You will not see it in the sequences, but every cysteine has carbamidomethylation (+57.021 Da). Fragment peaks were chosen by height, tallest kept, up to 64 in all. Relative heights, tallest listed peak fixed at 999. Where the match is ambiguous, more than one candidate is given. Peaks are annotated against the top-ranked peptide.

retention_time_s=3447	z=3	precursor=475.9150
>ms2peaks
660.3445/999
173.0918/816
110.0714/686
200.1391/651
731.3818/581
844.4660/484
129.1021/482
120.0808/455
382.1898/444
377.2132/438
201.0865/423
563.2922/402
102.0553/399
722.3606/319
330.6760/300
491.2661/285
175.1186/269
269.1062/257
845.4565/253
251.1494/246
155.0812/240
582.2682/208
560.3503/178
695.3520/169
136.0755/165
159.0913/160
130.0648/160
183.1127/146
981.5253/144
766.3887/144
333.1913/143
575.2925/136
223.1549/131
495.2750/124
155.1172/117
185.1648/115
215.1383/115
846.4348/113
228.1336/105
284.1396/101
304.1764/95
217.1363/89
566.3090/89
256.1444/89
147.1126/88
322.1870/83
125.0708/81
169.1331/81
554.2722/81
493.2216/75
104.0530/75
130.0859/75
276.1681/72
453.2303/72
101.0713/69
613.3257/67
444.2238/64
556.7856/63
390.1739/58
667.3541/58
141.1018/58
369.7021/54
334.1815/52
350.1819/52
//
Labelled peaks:
  175.1186 y1
  276.1681 y2
  377.2132 y3
  563.2922 y4
  660.3445 y5
  330.6760 y5^2
  731.3818 y6
  844.4660 y7
  981.5253 y8
  491.2661 y8^2
  556.7856 y9^2
  613.3257 y10^2
  201.0865 b2
  582.2682 b5
  695.3520 b6
  766.3887 b7
  173.0918 a2
  554.2722 a5
  667.3541 a6
  223.1549 internal HL-CO
  251.1494 internal HL
  256.1444 internal PW-CO
  269.1062 internal MH
  284.1396 internal PW
  322.1870 internal HLA
  382.1898 internal IMH
  453.2303 internal MHLA
  495.2750 internal IMHL
  102.0553 imm E
  104.0530 imm M
  110.0714 imm H
  159.0913 imm W
Best match: AEIMHLAPWTTR - 99%
Chemical formula: C64H100N18O17S
Theoretical neutral mass: 1424.7235 Da
Error: -0.2 ppm
Share of listed intensity explained: 64%
Protein match: Radial spoke head protein 6 homolog A (RSPH6A, Q9H0K4)
Position in protein: 599-610
Order not shown by the fragments: A1-E2

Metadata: The sample was taken from Homo sapiens. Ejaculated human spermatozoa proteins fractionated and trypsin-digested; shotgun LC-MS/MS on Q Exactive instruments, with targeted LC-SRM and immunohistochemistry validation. Sample conditions: material: ejaculated spermatozoa. Method used for fragmentation: HCD.